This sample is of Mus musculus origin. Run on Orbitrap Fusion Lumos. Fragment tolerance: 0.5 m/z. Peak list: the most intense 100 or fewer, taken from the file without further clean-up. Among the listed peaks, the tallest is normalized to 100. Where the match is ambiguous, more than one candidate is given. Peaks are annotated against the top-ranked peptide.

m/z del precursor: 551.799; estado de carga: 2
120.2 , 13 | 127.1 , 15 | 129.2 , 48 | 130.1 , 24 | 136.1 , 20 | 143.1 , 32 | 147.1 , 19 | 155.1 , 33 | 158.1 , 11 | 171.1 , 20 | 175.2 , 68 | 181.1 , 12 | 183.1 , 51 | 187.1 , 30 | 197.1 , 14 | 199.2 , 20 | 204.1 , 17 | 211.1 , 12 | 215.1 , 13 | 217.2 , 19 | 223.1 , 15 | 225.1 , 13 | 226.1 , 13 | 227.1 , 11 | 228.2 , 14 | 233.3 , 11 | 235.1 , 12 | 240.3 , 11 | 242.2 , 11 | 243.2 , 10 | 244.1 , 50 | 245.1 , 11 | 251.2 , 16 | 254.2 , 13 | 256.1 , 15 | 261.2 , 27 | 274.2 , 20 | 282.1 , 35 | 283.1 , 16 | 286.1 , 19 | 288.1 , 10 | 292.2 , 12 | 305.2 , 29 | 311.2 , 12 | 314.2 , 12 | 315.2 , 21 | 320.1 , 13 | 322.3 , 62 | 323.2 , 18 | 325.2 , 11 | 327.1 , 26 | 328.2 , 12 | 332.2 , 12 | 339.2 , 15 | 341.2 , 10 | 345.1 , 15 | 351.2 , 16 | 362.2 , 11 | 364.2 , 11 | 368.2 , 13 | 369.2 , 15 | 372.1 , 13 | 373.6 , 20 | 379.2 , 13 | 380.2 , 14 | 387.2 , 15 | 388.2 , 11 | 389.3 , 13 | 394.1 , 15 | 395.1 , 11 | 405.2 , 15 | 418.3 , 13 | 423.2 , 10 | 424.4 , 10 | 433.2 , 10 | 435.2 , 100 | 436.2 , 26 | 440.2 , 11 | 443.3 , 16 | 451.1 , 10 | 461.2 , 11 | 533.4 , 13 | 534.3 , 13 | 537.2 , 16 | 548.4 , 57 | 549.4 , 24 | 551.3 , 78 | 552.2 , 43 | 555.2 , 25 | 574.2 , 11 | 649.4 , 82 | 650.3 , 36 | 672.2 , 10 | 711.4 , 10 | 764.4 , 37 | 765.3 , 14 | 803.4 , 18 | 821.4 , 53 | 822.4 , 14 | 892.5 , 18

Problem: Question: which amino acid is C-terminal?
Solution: Arginine, i.e. R.

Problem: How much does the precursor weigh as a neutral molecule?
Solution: In daltons, 1101.583, from (m/z − 1.00728) × 2.

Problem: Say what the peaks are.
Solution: {"175.2": "y1+", "322.3": "y2+", "435.2": "y3+", "548.4": "y4+", "649.4": "y5+", "764.4": "y6+", "821.4": "y7+", "892.5": "y8+", "211.1": "b2+", "282.1": "b3+", "339.2": "b4+", "555.2": "b6+", "158.1": "y1-NH3+", "305.2": "y2-NH3+", "418.3": "y3-NH3+", "803.4": "y7-H2O+", "537.2": "b6-H2O+", "183.1": "a2+", "254.2": "a3+", "311.2": "a4+", "436.2": "y3+ iso1", "549.4": "y4+ iso1", "650.3": "y5+ iso1", "765.3": "y6+ iso1", "822.4": "y7+ iso1"}

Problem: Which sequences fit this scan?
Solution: (-h2o)-EVAGDTIIFR, 0.99

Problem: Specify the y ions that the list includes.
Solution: y1, y2, y3, y4, y5, y6, y7 and y8.